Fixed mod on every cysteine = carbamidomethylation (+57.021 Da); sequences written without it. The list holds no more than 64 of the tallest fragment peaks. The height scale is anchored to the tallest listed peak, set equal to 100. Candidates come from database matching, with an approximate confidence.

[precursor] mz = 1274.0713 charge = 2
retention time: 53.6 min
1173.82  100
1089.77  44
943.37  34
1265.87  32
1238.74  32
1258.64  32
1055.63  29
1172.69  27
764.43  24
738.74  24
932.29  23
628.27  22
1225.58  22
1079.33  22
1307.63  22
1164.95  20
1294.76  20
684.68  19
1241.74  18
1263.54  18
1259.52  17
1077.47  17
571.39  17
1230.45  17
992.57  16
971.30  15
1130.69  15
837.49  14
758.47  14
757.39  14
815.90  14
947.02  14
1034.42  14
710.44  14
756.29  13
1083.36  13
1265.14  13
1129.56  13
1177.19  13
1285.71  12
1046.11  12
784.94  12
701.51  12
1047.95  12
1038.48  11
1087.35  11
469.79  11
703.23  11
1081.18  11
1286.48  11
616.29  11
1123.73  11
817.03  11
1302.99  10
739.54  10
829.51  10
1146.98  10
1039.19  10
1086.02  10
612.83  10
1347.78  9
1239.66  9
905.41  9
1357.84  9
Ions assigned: 943.37: y_9; 1265.87: precursor-NH3++; 1258.64: y_12; 628.27: y_6; 1259.52: y_12 13C; 571.39: y_5; 757.39: y_7; 1265.14: precursor-H2O++; 1129.56: y_11; 1081.18: y_20++
Likeliest peptide: DSPSNTSQSEQQESVDAEGPVVEK
ID confidence: fairly confident, 90%
Other possibilities: nothing close
PTMs: none | Chemical formula: C102H163N29O47 | Calculated mass: 2546.1256 Da | Error: +1.0 ppm | Share of listed intensity explained: 18% | From protein: Chromodomain-helicase-DNA-binding protein 7 (CHD7, Q9P2D1) | Residues: 781-804 | Stretches of unproven order: D1-S4, N5-Q12, S14-V15, D16-A17, P20-K24

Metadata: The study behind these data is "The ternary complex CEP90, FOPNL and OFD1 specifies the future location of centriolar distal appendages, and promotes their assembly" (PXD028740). The biological source of the sample is Homo sapiens. Proteolysis was carried out with trypsin. Instrument = Orbitrap Fusion; fragmentation = CID. Low-resolution MS/MS; allow 0.5 m/z on fragment masses.